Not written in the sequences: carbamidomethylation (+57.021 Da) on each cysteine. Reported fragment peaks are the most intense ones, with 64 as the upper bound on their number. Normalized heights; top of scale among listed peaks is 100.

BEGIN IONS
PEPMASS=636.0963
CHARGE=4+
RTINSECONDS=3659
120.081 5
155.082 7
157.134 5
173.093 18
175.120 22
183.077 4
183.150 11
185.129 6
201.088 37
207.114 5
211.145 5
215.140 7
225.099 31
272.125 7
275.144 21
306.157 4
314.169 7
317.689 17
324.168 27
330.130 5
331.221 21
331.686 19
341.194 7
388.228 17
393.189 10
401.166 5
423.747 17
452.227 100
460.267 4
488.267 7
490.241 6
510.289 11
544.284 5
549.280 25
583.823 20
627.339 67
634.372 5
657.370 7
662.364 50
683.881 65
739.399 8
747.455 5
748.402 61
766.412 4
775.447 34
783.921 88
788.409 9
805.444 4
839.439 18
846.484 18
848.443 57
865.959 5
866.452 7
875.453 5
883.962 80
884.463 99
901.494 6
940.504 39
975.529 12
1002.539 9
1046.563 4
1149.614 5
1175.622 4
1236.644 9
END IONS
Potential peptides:
1. SHVQPLLAEAEISFTLMLTERR [secure]
PTMs: none | Chemical formula: C112H185N31O34S | Calculated mass: 2540.3421 Da | Bonds covered: 17 of 21 | Taxon: Homo sapiens | Precursor neutral mass: 2540.356 Da
Peaks accounted for: b4+ at 452.227; y15++ isotope at 884.463; y13++ at 783.921; y15++ at 883.962; y10++ at 627.339; y11++ at 683.881; y12++ at 748.402; y14++ at 848.443; b6+ at 662.364; y16++ at 940.504; AE internal at 201.088; b7+ at 775.447; b2+ at 225.099; b3+ at 324.168; b5+ at 549.280; y1+ at 175.120; b5++ at 275.144; y2+ at 331.221; y9++ at 583.823; b6++ at 331.686; AE-CO internal at 173.093; b8+ at 846.484; y14-H2O++ at 839.439; b7++ at 388.228; b8++ at 423.747; b9+ at 975.529; PL-CO internal at 183.150; y8++ at 510.289; y10-NH3+ at 1236.644; y8-NH3+ at 1002.539; y6-NH3+ at 788.409; y12-H2O++ at 739.399; TL internal at 215.140; LAE internal at 314.169; b9++ at 488.267; y5-NH3+ at 657.370; AEA internal at 272.125; LA internal at 185.129; y7-NH3+ at 901.494; EAE internal at 330.130; imm. F at 120.081; PL internal at 211.145; a6+ at 634.372; LA-CO internal at 157.134; y15-NH3++ at 875.453; a7+ at 747.455; y4-NH3+ at 544.284; AEAE internal at 401.166; y9-NH3+ at 1149.614; AE-H2O internal at 183.077; b3-H2O+ at 306.157; y3+ at 460.267; b10+ at 1046.563; y6+ at 805.444

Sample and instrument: Biological source: Homo sapiens. Digest: trypsin. Fragmentation | HCD.